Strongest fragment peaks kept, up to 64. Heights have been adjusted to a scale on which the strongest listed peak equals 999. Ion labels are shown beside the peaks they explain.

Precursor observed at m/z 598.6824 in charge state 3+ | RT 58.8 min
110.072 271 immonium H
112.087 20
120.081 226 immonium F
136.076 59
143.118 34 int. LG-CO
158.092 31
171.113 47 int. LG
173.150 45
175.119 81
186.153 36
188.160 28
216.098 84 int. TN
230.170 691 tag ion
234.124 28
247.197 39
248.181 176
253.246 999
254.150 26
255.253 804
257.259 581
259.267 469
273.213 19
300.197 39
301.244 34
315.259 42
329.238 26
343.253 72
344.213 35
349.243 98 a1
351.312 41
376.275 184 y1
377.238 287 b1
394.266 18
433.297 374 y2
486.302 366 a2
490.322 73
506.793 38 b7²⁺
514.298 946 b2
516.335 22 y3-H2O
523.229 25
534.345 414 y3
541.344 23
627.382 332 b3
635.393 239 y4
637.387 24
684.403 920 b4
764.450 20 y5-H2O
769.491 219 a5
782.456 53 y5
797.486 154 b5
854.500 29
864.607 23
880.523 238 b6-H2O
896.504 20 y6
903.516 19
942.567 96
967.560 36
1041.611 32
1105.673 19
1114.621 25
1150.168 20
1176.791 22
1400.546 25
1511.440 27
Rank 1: [TMT6plex]-FHLGLTNFTTGK[TMT6plex]
Confidence in the match: firm, 99%
PTMs: a TMT 6/10/11-plex tag on the N-terminus and a TMT 6/10/11-plex tag on K12; Molecular formula: C78[13C]8H134N18[15N]2O21; Error: +0.7 ppm; Matched intensity: 60%; Backbone bonds with an ion: 11 of 11; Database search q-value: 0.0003; Protein match: small monomeric GTPase (KIW84_014398, A0A9D5BN18)

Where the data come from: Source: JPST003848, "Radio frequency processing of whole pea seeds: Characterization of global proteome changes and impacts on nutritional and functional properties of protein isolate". Species: Lathyrus oleraceus subsp. oleraceus. The sample: material: seed protein isolate. Digestion was done with trypsin. MS/MS acquired on Q Exactive.